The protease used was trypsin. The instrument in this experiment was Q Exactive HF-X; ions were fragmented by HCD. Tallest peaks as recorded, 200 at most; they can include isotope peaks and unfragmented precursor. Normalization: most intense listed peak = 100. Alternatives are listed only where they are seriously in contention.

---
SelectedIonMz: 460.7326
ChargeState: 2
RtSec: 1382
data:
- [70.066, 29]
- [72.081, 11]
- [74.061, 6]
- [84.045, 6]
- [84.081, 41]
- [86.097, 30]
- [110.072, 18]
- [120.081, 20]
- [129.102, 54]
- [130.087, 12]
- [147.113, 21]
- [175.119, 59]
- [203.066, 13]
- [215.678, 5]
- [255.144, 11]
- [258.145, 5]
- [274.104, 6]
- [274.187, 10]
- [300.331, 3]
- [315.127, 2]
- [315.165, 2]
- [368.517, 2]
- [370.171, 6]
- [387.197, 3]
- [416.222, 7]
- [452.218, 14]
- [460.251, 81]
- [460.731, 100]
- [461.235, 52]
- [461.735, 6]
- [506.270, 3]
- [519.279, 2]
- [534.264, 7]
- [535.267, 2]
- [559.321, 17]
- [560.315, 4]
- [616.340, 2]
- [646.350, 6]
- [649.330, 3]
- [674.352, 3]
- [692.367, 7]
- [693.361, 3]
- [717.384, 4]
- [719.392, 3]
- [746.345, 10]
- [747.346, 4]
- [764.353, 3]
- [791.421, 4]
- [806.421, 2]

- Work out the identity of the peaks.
  y1 = 175.119, y3 = 387.197, y5 = 649.330, y6 = 764.353, b4 = 534.264, b6 = 746.345, y3-17 = 370.171, a4 = 506.270, parent-17^2 = 452.218, parent^2 = 460.731, P immonium = 70.066, V immonium = 72.081, parent^2 iso1 = 461.235, parent^2 iso2 = 461.735, b4 iso1 = 535.267, b6 iso1 = 747.346

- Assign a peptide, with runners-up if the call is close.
  RDYVPDR, 95%

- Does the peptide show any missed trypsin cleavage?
  Yes: after R1 (1 in all).

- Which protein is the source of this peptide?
  YLP motif-containing protein 1 (Ylpm1, D3YWX2), residues 1382 to 1388.

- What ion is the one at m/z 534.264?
  That peak, m/z 534.264, is b4: the first 4 residues (RDYV), charge 1+.

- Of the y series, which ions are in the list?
  y1, y3, y5 and y6.